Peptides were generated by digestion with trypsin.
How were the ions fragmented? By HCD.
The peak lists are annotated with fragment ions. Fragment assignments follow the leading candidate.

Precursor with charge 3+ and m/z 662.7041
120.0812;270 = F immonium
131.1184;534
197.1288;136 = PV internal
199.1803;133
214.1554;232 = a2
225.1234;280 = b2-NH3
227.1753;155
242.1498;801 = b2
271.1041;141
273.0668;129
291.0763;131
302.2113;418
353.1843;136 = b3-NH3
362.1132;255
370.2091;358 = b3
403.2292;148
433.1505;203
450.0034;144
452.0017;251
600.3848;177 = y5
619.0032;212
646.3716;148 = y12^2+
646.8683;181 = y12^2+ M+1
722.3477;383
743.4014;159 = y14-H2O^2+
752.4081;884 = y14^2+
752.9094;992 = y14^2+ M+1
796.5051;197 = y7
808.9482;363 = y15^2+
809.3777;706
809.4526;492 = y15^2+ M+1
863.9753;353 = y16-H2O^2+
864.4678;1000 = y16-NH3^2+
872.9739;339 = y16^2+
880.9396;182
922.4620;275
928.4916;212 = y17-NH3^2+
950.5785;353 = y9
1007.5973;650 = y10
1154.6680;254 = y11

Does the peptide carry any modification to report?
No reportable modification.

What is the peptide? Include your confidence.
1. IQQLPDHFGPGPVNVVLR (firm, 99%)

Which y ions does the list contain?
y5, y7, y9, y10, y11, y12, y14, y15 and y16.

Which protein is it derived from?
Sex comb on midleg-like protein 2 (SCML2, Q9UQR0), residues 376 to 393.

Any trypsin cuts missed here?
Missed cleavages: none.

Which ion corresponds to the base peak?
The ion at m/z 864.4678 is y16-NH3^2+, corresponding to the last 16 residues (QLPDHFGPGPVNVVLR), charge 2+ after loss of ammonia.